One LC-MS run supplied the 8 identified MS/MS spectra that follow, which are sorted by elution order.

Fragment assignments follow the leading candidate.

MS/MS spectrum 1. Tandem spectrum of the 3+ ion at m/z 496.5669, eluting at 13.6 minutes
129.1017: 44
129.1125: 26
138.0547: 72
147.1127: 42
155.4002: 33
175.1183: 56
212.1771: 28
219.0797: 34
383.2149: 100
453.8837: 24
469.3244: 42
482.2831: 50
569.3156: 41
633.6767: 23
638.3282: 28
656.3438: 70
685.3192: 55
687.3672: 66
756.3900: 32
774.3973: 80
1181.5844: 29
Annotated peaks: 175.1183: y1+, 383.2149: y3+, 482.2831: y4+, 569.3156: y5+, 656.3438: y6+, 685.3192: b7+, 638.3282: y6-H2O+, 129.1125: imm R
Best candidate: KGESPEGM(+15.99)SSVAHR, probability 0.90
Chemical formula: C59H98N20O23S | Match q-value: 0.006

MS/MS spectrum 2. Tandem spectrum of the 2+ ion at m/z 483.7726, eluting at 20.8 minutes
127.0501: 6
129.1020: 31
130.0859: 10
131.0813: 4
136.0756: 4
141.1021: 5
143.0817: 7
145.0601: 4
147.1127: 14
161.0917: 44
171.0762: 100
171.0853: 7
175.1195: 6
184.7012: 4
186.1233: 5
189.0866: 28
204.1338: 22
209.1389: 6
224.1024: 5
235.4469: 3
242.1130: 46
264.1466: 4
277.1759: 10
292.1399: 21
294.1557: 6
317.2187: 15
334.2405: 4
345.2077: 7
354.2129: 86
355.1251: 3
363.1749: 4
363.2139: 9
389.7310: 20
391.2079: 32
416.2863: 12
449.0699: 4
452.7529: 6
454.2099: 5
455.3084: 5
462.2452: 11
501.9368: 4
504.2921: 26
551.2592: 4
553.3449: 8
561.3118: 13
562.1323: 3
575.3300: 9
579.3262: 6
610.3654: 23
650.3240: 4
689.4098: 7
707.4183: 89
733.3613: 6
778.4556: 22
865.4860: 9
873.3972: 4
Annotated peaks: 147.1127: y1+, 204.1338: y2+, 317.2187: y3+, 416.2863: y4+, 553.3449: y5+, 277.1759: y5++, 610.3654: y6+, 707.4183: y7+, 354.2129: y7++, 778.4556: y8+, 389.7310: y8++, 865.4860: y9+, 189.0866: b2+, 551.2592: b6+, 650.3240: b7+, 129.1020: y1-H2O+, 130.0859: y1-NH3+, 186.1233: y2-H2O+, 171.0762: b2-H2O+, 242.1130: b3-H2O+, 161.0917: a2+, 292.1399: internal PGH, 294.1557: internal GHV, 363.1749: internal APGH, 391.2079: internal PGHV, 504.2921: internal PGHVI, 561.3118: internal PGHVIG
Best candidate: TSAPGHVIGK, probability 0.99
Chemical formula: C42H71N13O13 | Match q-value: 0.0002

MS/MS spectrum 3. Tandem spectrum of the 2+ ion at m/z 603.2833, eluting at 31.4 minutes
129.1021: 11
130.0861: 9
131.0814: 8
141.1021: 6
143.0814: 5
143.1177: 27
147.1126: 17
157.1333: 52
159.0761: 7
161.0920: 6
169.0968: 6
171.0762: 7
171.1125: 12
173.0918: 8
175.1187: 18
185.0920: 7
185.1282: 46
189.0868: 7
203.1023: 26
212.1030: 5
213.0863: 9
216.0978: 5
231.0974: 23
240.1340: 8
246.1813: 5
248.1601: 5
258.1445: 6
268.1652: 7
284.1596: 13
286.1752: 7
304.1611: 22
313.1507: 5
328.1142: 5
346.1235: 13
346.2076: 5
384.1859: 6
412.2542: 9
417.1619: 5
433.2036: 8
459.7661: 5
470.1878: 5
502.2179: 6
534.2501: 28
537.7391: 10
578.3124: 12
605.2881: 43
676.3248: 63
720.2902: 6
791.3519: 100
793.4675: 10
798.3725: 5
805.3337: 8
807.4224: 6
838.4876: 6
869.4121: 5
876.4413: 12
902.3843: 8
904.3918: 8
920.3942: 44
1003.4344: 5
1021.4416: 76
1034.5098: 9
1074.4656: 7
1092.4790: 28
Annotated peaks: 175.1187: y1+, 304.1611: y2+, 433.2036: y3+, 534.2501: y4+, 605.2881: y5+, 676.3248: y6+, 791.3519: y7+, 920.3942: y8+, 1021.4416: y9+, 1092.4790: y10+, 185.1282: b2+, 286.1752: b3+, 902.3843: y8-H2O+, 1003.4344: y9-H2O+, 502.2179: y9-H2O++, 1074.4656: y10-H2O+, 537.7391: y10-H2O++, 268.1652: b3-H2O+, 157.1333: a2+, 143.0814: internal AA, 173.0918: internal AT, 203.1023: internal TE-CO, 213.0863: internal TE-H2O, 231.0974: internal TE, 328.1142: internal TED-H2O, 346.1235: internal TED, 417.1619: internal ATED
Best candidate: LATEDAATEER, probability 0.99
Chemical formula: C48H80N14O22 | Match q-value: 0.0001

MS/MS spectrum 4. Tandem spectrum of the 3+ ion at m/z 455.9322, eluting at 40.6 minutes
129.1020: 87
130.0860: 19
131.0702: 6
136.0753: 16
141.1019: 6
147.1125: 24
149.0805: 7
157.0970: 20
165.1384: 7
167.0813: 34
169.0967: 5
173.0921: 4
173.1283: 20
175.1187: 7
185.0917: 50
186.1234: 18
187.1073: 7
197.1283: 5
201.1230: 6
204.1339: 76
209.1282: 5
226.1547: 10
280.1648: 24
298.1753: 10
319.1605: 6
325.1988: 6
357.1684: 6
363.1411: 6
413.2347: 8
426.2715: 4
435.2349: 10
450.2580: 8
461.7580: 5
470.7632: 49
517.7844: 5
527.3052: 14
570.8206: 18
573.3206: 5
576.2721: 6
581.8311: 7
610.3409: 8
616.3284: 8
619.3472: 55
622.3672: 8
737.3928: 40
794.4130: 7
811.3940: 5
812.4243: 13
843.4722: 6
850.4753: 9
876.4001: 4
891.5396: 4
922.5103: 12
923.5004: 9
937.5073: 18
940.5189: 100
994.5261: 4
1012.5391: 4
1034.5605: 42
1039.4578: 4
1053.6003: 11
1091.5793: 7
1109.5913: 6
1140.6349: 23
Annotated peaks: 147.1125: y1+, 204.1339: y2+, 319.1605: y3+, 616.3284: y6+, 843.4722: y8+, 940.5189: y9+, 470.7632: y9++, 1053.6003: y10+, 527.3052: y10++, 1140.6349: y11+, 570.8206: y11++, 619.3472: y12++, 226.1547: b2+, 157.0970: b3++, 426.2715: b4+, 581.8311: b11++, 610.3409: b12++, 129.1020: y1-H2O+, 130.0860: y1-NH3+, 186.1234: y2-H2O+, 187.1073: y2-NH3+, 413.2347: y8-H2O++, 922.5103: y9-H2O+, 923.5004: y9-NH3+, 461.7580: y9-H2O++, 209.1282: b2-NH3+, 573.3206: b11-NH3++, 450.2580: parent-NH3+++, 141.1019: internal PA-CO, 167.0813: internal PS-H2O, 169.0967: internal PA, 173.1283: internal SL-CO, 185.0917: internal PS, 201.1230: internal SL, 280.1648: internal PSL-H2O, 298.1753: internal PSL, 325.1988: internal PAR, 622.3672: internal PSLPAR
Best candidate: KPSLPARPSLDGK, probability 0.99
Chemical formula: C60H104N18O18 | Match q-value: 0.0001

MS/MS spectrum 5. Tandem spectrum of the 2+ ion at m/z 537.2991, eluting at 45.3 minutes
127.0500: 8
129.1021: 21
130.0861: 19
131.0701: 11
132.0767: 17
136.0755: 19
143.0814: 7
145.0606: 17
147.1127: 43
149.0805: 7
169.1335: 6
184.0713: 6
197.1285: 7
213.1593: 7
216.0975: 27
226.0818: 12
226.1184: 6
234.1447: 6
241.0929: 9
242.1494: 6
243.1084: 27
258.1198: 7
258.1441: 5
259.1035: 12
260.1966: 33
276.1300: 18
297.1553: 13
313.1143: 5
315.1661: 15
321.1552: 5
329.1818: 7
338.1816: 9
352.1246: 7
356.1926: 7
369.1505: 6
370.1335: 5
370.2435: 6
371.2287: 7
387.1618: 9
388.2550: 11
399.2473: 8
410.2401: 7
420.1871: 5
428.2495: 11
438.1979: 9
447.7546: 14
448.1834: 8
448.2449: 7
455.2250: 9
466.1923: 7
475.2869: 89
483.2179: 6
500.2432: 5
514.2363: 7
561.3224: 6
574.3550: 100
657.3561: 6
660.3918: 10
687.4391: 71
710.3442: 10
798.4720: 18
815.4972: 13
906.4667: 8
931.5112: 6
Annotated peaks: 147.1127: y1+, 260.1966: y2+, 388.2550: y3+, 475.2869: y4+, 574.3550: y5+, 687.4391: y6+, 815.4972: y7+, 145.0606: b2+, 259.1035: b3+, 387.1618: b4+, 500.2432: b5+, 129.1021: y1-H2O+, 130.0861: y1-NH3+, 370.2435: y3-H2O+, 371.2287: y3-NH3+, 798.4720: y7-NH3+, 399.2473: y7-H2O++, 127.0500: b2-H2O+, 241.0929: b3-H2O+, 369.1505: b4-H2O+, 370.1335: b4-NH3+, 483.2179: b5-NH3+, 213.1593: internal LV, 216.0975: internal SQ, 242.1494: internal QL, 243.1084: internal NQ, 297.1553: internal VSQ-H2O, 315.1661: internal VSQ, 329.1818: internal SQI, 356.1926: internal NQL, 428.2495: internal QLVS
Best candidate: GSNQLVSQIK, probability 0.99
Chemical formula: C45H80N14O16 | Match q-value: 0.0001

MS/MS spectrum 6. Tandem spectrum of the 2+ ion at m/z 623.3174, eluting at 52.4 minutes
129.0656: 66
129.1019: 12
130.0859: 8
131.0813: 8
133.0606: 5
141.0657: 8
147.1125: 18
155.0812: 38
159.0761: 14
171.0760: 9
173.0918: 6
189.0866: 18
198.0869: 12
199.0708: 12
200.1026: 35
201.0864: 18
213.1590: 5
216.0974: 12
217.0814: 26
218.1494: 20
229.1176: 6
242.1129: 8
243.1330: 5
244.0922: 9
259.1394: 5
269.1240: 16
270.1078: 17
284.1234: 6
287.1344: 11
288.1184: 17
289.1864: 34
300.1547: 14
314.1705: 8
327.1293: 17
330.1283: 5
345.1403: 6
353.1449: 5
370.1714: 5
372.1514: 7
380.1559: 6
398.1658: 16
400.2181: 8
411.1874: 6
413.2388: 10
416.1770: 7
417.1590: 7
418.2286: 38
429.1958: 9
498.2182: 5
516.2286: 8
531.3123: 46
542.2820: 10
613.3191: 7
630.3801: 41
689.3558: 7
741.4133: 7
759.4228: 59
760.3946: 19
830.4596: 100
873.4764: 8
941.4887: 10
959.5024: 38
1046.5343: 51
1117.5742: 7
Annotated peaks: 147.1125: y1+, 218.1494: y2+, 289.1864: y3+, 418.2286: y4+, 531.3123: y5+, 630.3801: y6+, 759.4228: y7+, 830.4596: y8+, 959.5024: y9+, 1046.5343: y10+, 1117.5742: y11+, 129.0656: b2+, 200.1026: b3+, 287.1344: b4+, 416.1770: b5+, 129.1019: y1-H2O+, 130.0859: y1-NH3+, 400.2181: y4-H2O+, 741.4133: y7-H2O+, 941.4887: y9-H2O+, 269.1240: b4-H2O+, 398.1658: b5-H2O+, 259.1394: a4+, 131.0813: internal AS-CO, 141.0657: internal AS-H2O, 159.0761: internal AS, 173.0918: internal EA-CO, 189.0866: internal SE-CO, 198.0869: internal GAS-H2O, 199.0708: internal SE-H2O, 201.0864: internal EA, 213.1590: internal VI, 216.0974: internal GAS, 217.0814: internal SE, 229.1176: internal EV, 243.1330: internal IE, 270.1078: internal ASE-H2O, 288.1184: internal ASE, 300.1547: internal AEV, 314.1705: internal IEA, 330.1283: internal EAE, 345.1403: internal GASE, 413.2388: internal AEVI, 417.1590: internal SEAE, 429.1958: internal EAEV
Best candidate: AGASEAEVIEAAK, probability 0.99
Chemical formula: C52H88N14O21 | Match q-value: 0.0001

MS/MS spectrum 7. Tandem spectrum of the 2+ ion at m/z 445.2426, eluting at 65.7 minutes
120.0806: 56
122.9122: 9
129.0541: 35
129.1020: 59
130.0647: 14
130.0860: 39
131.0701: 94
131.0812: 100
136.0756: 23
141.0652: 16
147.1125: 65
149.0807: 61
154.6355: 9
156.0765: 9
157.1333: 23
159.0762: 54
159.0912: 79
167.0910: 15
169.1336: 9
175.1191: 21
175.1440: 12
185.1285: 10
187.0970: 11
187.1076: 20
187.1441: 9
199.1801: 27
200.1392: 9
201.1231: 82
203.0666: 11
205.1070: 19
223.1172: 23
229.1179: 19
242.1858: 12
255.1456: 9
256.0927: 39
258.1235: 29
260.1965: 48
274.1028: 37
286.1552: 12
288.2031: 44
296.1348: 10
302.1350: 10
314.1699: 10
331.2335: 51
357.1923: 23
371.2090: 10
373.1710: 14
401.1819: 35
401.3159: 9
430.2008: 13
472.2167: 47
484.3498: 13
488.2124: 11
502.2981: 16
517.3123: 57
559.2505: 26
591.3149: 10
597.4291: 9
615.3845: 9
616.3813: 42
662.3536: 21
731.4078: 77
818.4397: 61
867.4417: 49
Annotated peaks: 147.1125: y1+, 260.1965: y2+, 331.2335: y3+, 517.3123: y4+, 616.3813: y5+, 731.4078: y6+, 818.4397: y7+, 159.0762: b2+, 274.1028: b3+, 373.1710: b4+, 559.2505: b5+, 129.1020: y1-H2O+, 130.0860: y1-NH3+, 242.1858: y2-H2O+, 141.0652: b2-H2O+, 256.0927: b3-H2O+, 131.0812: a2+, 157.1333: internal AL-CO, 185.1285: internal AL, 203.0666: internal SD, 258.1235: internal WA, 286.1552: internal VW, 302.1350: internal SDV, 357.1923: internal VWA, 371.2090: internal WAL, 401.1819: internal DVW, 472.2167: internal DVWA, 488.2124: internal SDVW, 159.0912: imm W
Best candidate: ASDVWALK, probability 0.99
Chemical formula: C41H64N10O12 | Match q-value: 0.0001

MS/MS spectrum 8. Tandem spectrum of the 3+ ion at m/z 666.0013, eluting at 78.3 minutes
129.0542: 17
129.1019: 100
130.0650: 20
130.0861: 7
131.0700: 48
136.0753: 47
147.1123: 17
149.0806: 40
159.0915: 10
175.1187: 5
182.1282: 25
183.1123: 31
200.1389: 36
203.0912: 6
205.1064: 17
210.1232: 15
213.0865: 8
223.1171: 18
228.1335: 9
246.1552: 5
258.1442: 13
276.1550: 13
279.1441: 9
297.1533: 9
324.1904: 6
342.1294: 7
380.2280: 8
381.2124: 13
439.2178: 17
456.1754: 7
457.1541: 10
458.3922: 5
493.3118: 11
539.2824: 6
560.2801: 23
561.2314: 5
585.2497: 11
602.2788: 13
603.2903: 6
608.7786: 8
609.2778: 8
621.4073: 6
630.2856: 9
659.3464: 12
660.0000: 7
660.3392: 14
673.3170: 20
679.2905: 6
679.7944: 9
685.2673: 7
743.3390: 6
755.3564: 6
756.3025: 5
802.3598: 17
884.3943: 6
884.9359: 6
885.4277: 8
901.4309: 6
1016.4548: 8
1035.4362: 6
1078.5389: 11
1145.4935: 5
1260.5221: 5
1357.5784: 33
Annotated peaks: 147.1123: y1+, 276.1550: y2+, 439.2178: y3+, 602.2788: y4+, 673.3170: y5+, 802.3598: y6+, 901.4309: y7+, 1016.4548: y8+, 1145.4935: y9+, 1260.5221: y10+, 1357.5784: y11+, 679.2905: y11++, 743.3390: y12++, 884.9359: y15++, 228.1335: b2+, 129.1019: y1-H2O+, 130.0861: y1-NH3+, 258.1442: y2-H2O+, 585.2497: y4-NH3+, 884.3943: y7-NH3+, 210.1232: b2-H2O+, 324.1904: b3-NH3+, 380.2280: b4-H2O+, 381.2124: b4-NH3+, 493.3118: b5-H2O+, 621.4073: b6-H2O+, 1078.5389: b10-NH3+, 539.2824: b10-H2O++, 200.1389: a2+, 660.0000: parent-H2O+++, 213.0865: internal PD, 342.1294: internal PDE, 456.1754: internal YYE, 457.1541: internal PDED, 685.2673: internal PDEDVE, 136.0753: imm Y, 660.3392: parent-H2O+++ isotope, 679.7944: y11++ isotope
Best candidate: QVLGLKPDEDVEAYYEK, probability 0.99
Chemical formula: C90H138N20O31 | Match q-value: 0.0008

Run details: organism=Marchantia polymorpha. Cleaved with trypsin. Data were collected with HCD fragmentation on Orbitrap Exploris 480.